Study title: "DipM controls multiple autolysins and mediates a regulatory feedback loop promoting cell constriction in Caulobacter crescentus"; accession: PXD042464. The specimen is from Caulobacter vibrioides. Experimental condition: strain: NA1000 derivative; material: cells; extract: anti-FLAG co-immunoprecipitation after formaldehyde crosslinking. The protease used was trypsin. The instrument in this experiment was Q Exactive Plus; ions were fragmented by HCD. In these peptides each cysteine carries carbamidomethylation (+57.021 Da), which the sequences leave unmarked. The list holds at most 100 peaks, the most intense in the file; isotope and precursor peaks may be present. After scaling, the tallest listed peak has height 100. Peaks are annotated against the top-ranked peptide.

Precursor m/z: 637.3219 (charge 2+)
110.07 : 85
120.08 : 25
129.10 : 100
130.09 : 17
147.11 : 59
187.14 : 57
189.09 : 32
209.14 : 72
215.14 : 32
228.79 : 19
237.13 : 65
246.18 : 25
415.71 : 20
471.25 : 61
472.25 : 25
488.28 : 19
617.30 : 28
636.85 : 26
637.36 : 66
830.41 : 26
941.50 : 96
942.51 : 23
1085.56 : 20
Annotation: y4 at 488.28; y8 at 941.50; y8++ at 471.25; y10 at 1085.56; b2 at 189.09; y8 isotope at 942.51
Call: TSGSPDQLIAER
Confidence in the match: 0.90
Molecular formula: C52H88N16O21
Calculated mass: 1272.6310 Da
Share of listed intensity explained: 25%
Bonds covered: 3 of 11
Taxon: Caulobacter vibrioides
Residues whose order the peaks leave open: T1-S2, G3-S4, P5-L8, I9-R12